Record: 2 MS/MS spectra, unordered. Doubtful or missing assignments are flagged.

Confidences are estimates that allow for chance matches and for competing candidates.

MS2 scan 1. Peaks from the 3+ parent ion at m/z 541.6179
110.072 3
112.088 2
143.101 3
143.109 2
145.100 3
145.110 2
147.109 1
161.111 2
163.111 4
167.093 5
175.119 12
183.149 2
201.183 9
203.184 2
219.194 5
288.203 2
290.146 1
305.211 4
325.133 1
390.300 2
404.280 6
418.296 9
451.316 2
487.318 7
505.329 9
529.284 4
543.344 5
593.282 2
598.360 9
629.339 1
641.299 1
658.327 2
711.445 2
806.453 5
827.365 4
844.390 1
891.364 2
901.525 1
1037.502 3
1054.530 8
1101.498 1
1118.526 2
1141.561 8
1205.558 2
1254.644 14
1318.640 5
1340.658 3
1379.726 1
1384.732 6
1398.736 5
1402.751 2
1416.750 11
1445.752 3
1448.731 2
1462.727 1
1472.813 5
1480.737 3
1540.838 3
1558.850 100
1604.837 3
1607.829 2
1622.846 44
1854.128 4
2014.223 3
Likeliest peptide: [iTRAQ8plex]-LSPLGEEM[Oxidation]RDR, 0.90
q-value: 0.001; Organism: Homo sapiens
Peak identities:
110.072 3 n/a
112.088 2 R-NH3 immonium
143.101 3 n/a
143.109 2 n/a
145.100 3 n/a
145.110 2 n/a
147.109 1 n/a
161.111 2 n/a
163.111 4 n/a
167.093 5 n/a
175.119 12 y1
183.149 2 n/a
201.183 9 n/a
203.184 2 n/a
219.194 5 n/a
288.203 2 n/a
290.146 1 y2
305.211 4 tag ion
325.133 1 n/a
390.300 2 a1
404.280 6 n/a
418.296 9 b1
451.316 2 n/a
487.318 7 b2-H2O
505.329 9 b2
529.284 4 y4-CH4SO
543.344 5 n/a
593.282 2 y4
598.360 9 n/a
629.339 1 n/a
641.299 1 n/a
658.327 2 y5-CH4SO
711.445 2 n/a
806.453 5 n/a
827.365 4 n/a
844.390 1 y7-CH4SO
891.364 2 y7-NH3
901.525 1 b6
1037.502 3 n/a
1054.530 8 y9-CH4SO
1101.498 1 y9-NH3
1118.526 2 y9
1141.561 8 y10-CH4SO
1205.558 2 y10
1254.644 14 n/a
1318.640 5 n/a
1340.658 3 n/a
1379.726 1 n/a
1384.732 6 b10-CH4SO
1398.736 5 n/a
1402.751 2 n/a
1416.750 11 n/a
1445.752 3 n/a
1448.731 2 b10
1462.727 1 n/a
1472.813 5 n/a
1480.737 3 n/a
1540.838 3 n/a
1558.850 100 n/a
1604.837 3 n/a
1607.829 2 n/a
1622.846 44 p
1854.128 4 n/a
2014.223 3 n/a

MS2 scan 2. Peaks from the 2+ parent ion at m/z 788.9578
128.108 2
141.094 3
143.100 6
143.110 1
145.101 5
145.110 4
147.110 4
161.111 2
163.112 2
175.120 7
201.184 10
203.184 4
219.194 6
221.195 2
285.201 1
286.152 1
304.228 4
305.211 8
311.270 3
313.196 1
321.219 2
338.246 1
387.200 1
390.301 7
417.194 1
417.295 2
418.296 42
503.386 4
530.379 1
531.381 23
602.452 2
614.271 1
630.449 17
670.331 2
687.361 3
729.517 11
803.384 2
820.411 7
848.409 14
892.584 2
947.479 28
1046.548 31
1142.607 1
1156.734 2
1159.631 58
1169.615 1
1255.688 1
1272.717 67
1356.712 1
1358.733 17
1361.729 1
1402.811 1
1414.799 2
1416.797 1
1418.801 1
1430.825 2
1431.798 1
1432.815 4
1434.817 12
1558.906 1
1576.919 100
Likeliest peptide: unassigned

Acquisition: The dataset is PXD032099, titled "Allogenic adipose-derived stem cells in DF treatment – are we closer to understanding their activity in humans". Derived from Homo sapiens. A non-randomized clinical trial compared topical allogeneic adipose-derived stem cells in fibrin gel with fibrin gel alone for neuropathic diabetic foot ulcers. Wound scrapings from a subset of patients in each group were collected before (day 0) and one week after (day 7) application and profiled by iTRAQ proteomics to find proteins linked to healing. enzyme=trypsin. Instrument for these spectra: Q Exactive. Fragment m/z values are singly charged equivalents where a charge could be assigned, and as recorded otherwise.